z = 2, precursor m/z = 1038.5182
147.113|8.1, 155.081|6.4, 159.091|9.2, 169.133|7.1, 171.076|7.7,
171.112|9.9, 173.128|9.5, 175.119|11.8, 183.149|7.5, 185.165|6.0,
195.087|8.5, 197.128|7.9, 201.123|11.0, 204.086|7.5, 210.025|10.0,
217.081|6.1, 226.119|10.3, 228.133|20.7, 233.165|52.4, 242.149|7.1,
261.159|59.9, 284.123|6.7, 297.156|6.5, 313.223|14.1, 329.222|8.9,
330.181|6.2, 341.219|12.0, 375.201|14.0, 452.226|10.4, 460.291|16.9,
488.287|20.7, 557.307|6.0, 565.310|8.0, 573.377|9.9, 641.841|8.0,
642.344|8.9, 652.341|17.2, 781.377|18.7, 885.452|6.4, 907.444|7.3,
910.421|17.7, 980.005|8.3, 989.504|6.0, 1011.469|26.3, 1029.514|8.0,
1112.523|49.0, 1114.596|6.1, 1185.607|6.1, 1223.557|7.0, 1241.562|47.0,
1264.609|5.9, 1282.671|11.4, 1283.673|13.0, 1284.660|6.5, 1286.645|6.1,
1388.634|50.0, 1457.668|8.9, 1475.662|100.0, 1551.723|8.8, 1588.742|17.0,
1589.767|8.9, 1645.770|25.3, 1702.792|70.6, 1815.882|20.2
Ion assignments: y3 +RNY at 452.226, y4 +L at 565.310, y5 +S at 652.341, y6 +E at 781.377, y7 +E at 910.421, y8 +T at 1011.469, y9 +T at 1112.523, y10 +E at 1241.562, y11 +F at 1388.634, y12 +S at 1475.662, y13 +L at 1588.742, y14 +G at 1645.770, y15 +G at 1702.792, y16 +I at 1815.882, b2 +LF at 261.159, b5 +IGG at 488.287, y10-H2O at 1223.557, y12-H2O at 1457.668, a2 at 233.165, a5 at 460.291, prec-H2O 2+ at 1029.514, IG internal at 171.112, LS-CO internal at 173.128, LS internal at 201.123, ES internal at 217.081, IGG internal at 228.133, IGGL internal at 341.219, FIGG internal at 375.201
Possible identities: {"LFIGGLSFETTEESLRNY": "high, 99%"}
Modifications: none
Calculated monoisotopic mass: 2075.0211 Da
Bonds covered: 14 of 17
Taxon: Homo sapiens
Precursor neutral mass: 2075.022 Da
Residues whose order the peaks leave open: L1-F2, R16-Y18

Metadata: Taxon: Homo sapiens. The sample: material: lung tissue; clinical group: adjacent non-malignant lung tissue; method: nanoLC-MS/MS, Q Exactive Plus, data-dependent, label-free. Fragmentation used: HCD.